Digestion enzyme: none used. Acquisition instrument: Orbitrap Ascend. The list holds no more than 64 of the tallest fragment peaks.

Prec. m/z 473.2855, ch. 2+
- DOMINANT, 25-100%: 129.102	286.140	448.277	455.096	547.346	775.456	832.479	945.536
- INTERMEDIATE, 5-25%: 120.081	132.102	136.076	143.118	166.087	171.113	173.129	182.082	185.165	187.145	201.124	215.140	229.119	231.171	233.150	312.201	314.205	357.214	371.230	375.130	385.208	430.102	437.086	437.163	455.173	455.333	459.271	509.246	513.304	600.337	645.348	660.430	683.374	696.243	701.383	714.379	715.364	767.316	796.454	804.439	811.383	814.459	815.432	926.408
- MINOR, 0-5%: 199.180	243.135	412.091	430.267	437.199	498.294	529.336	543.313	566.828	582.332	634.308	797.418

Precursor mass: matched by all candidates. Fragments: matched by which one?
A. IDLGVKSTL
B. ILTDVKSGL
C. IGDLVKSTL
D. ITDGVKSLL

C fits best. The counts of b and y ions that match are 9 for A, 3 for B, 11 for C and 5 for D.

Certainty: confident
Marked peaks: 132.102 [y_1], 143.118 [a_2], 171.113 [b_2], 201.124 [internal DL-CO], 215.140 [y_2-H2O], 229.119 [internal DL], 233.150 [y_2], 286.140 [b_3], 357.214 [b_7²⁺], 385.208 [internal GDLV], 430.267 [y_4-H2O], 448.277 [y_4], 498.294 [b_5], 529.336 [y_5-H2O], 547.346 [y_5], 660.430 [y_6], 775.456 [y_7], 796.454 [b_8-H2O], 832.479 [y_8]